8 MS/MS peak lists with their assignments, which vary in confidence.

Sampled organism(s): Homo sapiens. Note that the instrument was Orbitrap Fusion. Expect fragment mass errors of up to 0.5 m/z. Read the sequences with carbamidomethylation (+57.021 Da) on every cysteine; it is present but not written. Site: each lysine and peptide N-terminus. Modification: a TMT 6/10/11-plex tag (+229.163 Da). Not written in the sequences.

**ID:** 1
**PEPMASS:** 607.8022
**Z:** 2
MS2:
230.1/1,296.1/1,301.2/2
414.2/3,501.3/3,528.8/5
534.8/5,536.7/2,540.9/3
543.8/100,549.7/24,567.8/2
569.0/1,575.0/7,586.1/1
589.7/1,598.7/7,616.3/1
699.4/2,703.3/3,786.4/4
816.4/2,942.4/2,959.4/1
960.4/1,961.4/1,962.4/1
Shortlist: unidentified

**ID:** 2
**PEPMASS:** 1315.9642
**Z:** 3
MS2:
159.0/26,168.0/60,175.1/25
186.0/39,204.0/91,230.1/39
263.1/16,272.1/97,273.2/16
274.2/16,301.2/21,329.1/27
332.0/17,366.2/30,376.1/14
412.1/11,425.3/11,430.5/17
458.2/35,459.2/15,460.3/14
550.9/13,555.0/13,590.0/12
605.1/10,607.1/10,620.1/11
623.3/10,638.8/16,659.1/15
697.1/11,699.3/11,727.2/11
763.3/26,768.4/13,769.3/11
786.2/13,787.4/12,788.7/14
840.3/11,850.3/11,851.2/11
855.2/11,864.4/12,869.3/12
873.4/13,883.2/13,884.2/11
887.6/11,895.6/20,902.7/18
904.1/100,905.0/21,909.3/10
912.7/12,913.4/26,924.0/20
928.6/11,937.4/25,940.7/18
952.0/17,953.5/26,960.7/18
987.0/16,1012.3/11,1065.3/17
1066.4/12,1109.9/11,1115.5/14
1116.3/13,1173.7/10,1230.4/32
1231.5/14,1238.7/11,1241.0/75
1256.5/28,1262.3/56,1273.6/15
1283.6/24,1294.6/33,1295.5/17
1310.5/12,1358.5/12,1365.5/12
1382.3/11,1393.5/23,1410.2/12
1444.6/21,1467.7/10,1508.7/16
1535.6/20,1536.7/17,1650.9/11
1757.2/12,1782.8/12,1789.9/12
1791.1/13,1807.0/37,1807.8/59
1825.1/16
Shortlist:
1. VEM[Oxidation]GTSSQNDVDM[Oxidation]SWIPQETLNQINKAS[Phospho]PR: good
Modified residues: oxidation on M3, oxidation on M13 and phosphorylation on S28
Protein's organism: Homo sapiens
Residues whose order the peaks leave open: G4-T5, N9-D10, M13-P17, Q18-S28
Annotation: 159.0 (immonium W); 175.1 (y1); 272.1 (y2); 301.2 (a1); 329.1 (b1); 412.1 (y4-H3PO4); 458.2 (b2); 605.1 (b3); 763.3 (b5); 850.3 (b6); 904.1 (y14-H3PO4 2+); 909.3 (a7); 937.4 (b7); 1012.3 (b16-H2O 2+); 1065.3 (b8); 1066.4 (b8 isotope); 1238.7 (y9-H3PO4); 1294.6 (b10); 1295.5 (b10 isotope); 1393.5 (b11); 1508.7 (b12); 1807.0 (y14-H3PO4); 1807.8 (y13)

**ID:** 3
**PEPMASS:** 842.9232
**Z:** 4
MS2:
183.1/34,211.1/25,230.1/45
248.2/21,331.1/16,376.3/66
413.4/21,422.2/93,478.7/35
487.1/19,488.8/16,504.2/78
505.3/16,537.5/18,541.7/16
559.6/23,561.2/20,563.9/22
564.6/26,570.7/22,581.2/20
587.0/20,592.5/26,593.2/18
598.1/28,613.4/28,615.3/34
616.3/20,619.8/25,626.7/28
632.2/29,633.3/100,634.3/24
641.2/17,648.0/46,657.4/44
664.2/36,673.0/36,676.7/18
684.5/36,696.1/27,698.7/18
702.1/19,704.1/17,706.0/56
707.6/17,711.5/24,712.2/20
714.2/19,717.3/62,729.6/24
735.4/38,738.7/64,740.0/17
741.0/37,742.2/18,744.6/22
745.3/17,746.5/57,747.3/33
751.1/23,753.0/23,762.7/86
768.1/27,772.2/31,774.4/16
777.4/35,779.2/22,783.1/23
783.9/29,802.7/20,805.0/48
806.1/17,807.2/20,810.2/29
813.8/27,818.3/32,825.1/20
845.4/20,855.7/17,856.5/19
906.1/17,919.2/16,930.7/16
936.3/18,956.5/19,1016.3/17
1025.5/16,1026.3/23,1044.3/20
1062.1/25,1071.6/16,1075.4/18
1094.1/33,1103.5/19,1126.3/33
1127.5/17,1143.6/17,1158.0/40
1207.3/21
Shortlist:
1. TPEEM[Oxidation]KHS[Phospho]QSM[Oxidation]IEDAQLPLEQK: speculative
2. T[Phospho]PEEM[Oxidation]KHSQSM[Oxidation]IEDAQLPLEQK: speculative
3. TPEEM[Oxidation]KHSQS[Phospho]M[Oxidation]IEDAQLPLEQK: speculative
Positional isomers that this scan does not fully resolve.
Protein's organism: Homo sapiens
Annotation for the first candidate: 331.1 (b1); 376.3 (y1); 422.2 (y5 2+); 478.7 (y6 2+); 504.2 (y2); 505.3 (y2 isotope); 633.3 (y3); 634.3 (y3 isotope); 657.4 (b12 3+); 746.5 (y4); 762.7 (b15 3+ or b9-H3PO4 2+); 805.0 (b16 3+); 818.3 (precursor-H3PO4 4+); 956.5 (y6); 1094.1 (b15-H3PO4 2+); 1158.0 (b16-H3PO4 2+); 1207.3 (b16 2+)

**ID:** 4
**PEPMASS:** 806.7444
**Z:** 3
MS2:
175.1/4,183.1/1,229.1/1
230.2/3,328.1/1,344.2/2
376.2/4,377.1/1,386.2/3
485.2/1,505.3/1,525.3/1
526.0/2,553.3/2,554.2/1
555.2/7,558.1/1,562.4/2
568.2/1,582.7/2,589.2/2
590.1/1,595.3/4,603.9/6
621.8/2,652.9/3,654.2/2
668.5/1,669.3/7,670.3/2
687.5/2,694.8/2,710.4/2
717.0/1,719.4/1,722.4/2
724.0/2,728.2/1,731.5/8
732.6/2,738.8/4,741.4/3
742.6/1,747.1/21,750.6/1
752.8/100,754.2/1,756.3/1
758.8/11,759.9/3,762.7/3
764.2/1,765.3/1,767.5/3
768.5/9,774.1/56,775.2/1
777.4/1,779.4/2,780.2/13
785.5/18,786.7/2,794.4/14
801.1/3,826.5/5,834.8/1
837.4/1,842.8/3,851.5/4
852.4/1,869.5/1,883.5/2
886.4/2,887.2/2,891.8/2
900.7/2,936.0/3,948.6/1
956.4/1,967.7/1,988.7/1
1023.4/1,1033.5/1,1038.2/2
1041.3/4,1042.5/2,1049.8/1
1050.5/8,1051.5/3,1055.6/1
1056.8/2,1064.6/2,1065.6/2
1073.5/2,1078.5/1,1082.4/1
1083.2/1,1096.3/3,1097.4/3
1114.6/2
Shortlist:
1. RVSDS[Phospho]FFRPSVM[Oxidation]EPILGR: good
2. RVS[Phospho]DSFFRPSVM[Oxidation]EPILGR: speculative
Positional isomers that this scan does not fully resolve.
Modified residues: phosphorylation on S5 and oxidation on M12
Protein's organism: Homo sapiens
Residues whose order the peaks leave open: V2-D4, S5-V11, M12-G17
Annotation for the first candidate: 175.1 (y1); 344.2 (b4 2+); 386.2 (b1); 526.0 (b7-H3PO4 2+); 603.9 (b8-H3PO4 2+); 669.3 (b4-H2O); 670.3 (b4-H2O isotope); 774.1 (precursor-H3PO4 3+); 785.5 (b11-H2O 2+); 794.4 (b11 2+); 883.5 (b13-H3PO4 2+); 1050.5 (b7-H3PO4); 1051.5 (b7-H3PO4 isotope)

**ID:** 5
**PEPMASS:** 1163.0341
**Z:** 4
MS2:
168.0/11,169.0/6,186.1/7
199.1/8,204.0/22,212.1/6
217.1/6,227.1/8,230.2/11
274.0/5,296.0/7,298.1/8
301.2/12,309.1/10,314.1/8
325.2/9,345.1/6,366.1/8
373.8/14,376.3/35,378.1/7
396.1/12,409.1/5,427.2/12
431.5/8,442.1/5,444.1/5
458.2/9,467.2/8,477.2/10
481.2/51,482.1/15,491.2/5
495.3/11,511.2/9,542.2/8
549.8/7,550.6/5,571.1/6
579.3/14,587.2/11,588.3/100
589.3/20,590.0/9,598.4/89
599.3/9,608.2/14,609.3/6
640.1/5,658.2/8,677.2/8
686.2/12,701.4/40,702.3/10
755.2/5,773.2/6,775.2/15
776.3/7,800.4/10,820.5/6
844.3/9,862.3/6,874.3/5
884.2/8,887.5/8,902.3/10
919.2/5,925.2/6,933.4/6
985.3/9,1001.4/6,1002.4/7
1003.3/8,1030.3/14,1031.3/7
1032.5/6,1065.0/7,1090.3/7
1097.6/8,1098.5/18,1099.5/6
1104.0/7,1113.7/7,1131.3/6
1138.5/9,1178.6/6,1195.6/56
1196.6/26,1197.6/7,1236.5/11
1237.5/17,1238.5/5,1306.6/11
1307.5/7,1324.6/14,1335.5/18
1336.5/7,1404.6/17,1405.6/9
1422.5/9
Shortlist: no confident match

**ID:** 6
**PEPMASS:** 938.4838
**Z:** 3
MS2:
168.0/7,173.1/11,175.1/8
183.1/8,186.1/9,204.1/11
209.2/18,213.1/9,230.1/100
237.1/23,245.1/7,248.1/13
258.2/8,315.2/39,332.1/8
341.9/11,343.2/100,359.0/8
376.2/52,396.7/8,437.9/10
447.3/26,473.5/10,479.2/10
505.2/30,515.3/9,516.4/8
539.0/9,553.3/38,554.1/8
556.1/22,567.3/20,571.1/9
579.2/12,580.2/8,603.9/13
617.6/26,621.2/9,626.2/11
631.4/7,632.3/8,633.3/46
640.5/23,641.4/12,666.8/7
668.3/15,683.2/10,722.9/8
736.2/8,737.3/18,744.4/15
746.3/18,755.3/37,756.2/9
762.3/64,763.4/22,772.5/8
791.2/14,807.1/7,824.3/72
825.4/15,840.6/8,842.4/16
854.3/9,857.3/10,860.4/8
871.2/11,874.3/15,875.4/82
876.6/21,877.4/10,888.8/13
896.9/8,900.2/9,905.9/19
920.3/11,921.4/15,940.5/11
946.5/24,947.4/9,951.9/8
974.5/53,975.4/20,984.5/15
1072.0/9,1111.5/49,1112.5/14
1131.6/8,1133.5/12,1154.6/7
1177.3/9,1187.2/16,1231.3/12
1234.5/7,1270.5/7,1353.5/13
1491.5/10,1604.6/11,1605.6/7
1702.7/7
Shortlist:
1. LPISDS[Phospho]PPDTQEIHVIEQEK: fair
2. LPISDSPPDT[Phospho]QEIHVIEQEK: speculative
Positional isomers that this scan does not fully resolve.
Protein's organism: Homo sapiens
Annotation for the first candidate: 315.2 (a1); 343.2 (b1); 376.2 (y1); 505.2 (y2); 553.3 (b3); 554.1 (b3 isotope); 631.4 (y14 3+); 633.3 (y3); 640.5 (b4); 641.4 (b4 isotope); 666.8 (b10 2+); 737.3 (b5-H2O); 744.4 (y4-H2O); 746.3 (b12-H3PO4 2+); 755.3 (b5); 756.2 (b5 isotope); 762.3 (y4); 763.4 (y4 isotope); 824.3 (b6-H3PO4 or y19 3+); 875.4 (y5); 876.6 (y5 isotope); 905.9 (precursor-H3PO4 3+); 920.3 (b14 2+); 921.4 (b7-H3PO4 or b15-H3PO4 2+); 946.5 (y14 2+); 974.5 (y6); 975.4 (y6 isotope); 1111.5 (y7); 1112.5 (y7 isotope); 1133.5 (b9-H3PO4); 1234.5 (b10-H3PO4); 1702.7 (b13)

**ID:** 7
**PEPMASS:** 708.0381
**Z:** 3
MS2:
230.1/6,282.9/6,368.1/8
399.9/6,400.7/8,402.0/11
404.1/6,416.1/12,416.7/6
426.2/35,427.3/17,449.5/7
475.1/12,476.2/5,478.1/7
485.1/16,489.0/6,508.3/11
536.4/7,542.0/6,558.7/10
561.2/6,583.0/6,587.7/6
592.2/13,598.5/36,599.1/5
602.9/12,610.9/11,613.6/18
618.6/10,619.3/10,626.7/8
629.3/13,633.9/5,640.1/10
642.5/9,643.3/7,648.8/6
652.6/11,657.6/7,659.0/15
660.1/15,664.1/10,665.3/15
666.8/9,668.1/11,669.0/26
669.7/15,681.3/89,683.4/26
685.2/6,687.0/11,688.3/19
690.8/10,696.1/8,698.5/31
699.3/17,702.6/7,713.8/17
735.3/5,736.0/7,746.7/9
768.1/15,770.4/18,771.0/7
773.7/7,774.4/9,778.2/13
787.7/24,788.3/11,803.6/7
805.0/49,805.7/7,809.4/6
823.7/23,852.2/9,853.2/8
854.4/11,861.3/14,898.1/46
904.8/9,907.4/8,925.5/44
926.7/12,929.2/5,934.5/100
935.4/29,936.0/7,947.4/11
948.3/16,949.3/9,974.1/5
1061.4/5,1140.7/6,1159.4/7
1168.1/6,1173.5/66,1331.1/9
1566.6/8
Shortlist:
1. ADS[Phospho]LPRPQGITVQFAGR: firm
Modified residues: phosphorylation on S3
Protein's organism: Homo sapiens
Residues whose order the peaks leave open: A1-D2, P7-I10, T11-R17
Annotation: 416.1 (b2); 426.2 (b6-H3PO4 2+); 485.1 (b3-H3PO4); 561.2 (y5-NH3); 583.0 (b3); 598.5 (b4-H3PO4); 664.1 (b10-H2O 2+); 665.3 (y12 2+); 713.8 (y13 2+); 770.4 (y14 2+); 778.2 (y7); 788.3 (b13-H3PO4 2+); 805.0 (y15-H3PO4 2+); 854.4 (y15 2+); 861.3 (b14-H3PO4 2+); 925.5 (b16-H3PO4 2+); 1173.5 (y11)

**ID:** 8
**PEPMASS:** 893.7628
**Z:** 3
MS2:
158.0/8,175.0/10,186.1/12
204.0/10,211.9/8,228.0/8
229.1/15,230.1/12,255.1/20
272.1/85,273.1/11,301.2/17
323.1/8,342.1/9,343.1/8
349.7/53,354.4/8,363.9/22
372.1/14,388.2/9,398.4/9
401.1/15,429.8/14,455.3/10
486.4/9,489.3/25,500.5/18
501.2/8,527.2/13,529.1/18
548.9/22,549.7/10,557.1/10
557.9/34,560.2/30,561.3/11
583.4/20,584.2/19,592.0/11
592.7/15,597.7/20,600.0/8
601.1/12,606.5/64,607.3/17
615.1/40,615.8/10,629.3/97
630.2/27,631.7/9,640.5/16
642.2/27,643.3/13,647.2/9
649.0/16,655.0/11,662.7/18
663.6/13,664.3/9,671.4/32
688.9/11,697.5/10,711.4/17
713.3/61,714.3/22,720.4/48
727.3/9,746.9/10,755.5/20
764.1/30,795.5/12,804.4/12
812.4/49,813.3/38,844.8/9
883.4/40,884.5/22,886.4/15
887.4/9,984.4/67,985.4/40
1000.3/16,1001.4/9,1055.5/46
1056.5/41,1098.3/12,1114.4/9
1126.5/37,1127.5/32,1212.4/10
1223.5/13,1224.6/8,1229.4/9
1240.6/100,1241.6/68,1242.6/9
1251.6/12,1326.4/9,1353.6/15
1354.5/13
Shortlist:
1. ASTAS[Phospho]PCNNNINAATAVALQEPR: firm
Modified residues: phosphorylation on S5
Protein's organism: Homo sapiens
Residues whose order the peaks leave open: P6-N8
Annotation: 158.0 (y1-NH3); 175.0 (y1); 255.1 (y2-NH3); 272.1 (y2); 301.2 (b1); 388.2 (b2); 401.1 (y3); 489.3 (b3); 529.1 (y4); 560.2 (b4); 561.3 (b4 isotope); 629.3 (b5-H3PO4); 630.2 (b5-H3PO4 isotope); 642.2 (y5); 643.3 (y5 isotope); 671.4 (b11-H3PO4 2+); 711.4 (b11-H2O 2+); 713.3 (y6); 714.3 (y6 isotope); 720.4 (b11 2+); 727.3 (b5); 812.4 (y7); 883.4 (y8); 884.5 (y8 isotope); 886.4 (b7-H3PO4); 887.4 (b7-H3PO4 isotope); 984.4 (y9); 985.4 (y9 isotope); 1000.3 (b8-H3PO4); 1001.4 (b8-H3PO4 isotope); 1055.5 (y10); 1098.3 (b8); 1114.4 (b9-H3PO4); 1126.5 (y11); 1127.5 (y11 isotope); 1212.4 (b9); 1223.5 (y12-NH3); 1224.6 (y12-NH3 isotope); 1240.6 (y12); 1241.6 (y12 isotope); 1326.4 (b10); 1353.6 (y13); 1354.5 (y13 isotope)